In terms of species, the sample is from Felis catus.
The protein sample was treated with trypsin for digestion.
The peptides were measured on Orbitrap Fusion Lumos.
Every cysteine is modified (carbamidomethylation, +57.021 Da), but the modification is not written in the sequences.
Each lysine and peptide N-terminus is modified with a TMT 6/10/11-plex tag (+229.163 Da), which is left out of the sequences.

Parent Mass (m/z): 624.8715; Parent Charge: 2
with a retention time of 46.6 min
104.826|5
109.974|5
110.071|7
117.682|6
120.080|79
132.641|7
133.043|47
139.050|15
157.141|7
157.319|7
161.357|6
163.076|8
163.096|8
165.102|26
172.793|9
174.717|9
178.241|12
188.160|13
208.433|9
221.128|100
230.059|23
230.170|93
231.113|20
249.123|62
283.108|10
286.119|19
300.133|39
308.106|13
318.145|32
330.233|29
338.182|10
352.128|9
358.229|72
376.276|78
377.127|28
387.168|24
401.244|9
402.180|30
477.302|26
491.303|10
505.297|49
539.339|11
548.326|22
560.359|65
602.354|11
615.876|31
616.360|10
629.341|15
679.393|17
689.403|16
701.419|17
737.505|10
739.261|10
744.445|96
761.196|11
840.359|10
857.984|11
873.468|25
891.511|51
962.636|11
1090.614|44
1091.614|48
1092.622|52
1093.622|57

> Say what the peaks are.
Imm-F: 120.080
intact tag: 230.170
a1: 330.233
b1: 358.229
y1: 376.276
a2: 477.302
y2: 491.303
b2: 505.297
y3: 548.326
b3: 602.354
precursor-NH3 2+: 616.360
b4: 701.419
y5: 744.445
b6: 873.468
y6: 891.511

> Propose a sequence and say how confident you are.
QFPVGDK, 99%